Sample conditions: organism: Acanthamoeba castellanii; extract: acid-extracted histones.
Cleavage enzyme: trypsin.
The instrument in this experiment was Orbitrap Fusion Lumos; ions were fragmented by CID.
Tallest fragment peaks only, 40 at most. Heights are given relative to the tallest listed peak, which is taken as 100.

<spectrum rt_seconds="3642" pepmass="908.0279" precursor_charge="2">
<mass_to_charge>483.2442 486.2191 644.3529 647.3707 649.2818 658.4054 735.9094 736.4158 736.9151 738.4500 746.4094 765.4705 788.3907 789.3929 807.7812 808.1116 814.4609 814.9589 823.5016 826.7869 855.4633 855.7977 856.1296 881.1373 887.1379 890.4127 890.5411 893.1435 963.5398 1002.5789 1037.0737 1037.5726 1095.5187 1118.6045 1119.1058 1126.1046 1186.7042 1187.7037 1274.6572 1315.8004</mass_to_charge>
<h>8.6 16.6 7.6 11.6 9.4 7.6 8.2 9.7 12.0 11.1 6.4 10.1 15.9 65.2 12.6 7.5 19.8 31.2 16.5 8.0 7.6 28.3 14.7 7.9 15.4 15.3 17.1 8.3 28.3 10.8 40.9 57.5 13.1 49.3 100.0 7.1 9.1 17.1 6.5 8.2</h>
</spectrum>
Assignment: TETLK(prop)KEIITTAQVK(prop) [0.25]; or TETLK(prop)K(prop)EIITTAQVK [0.10]
These differ only in where the modification sits.
Observed mass: 1814.041 Da
Peak identities (first sequence): 1186.70: y10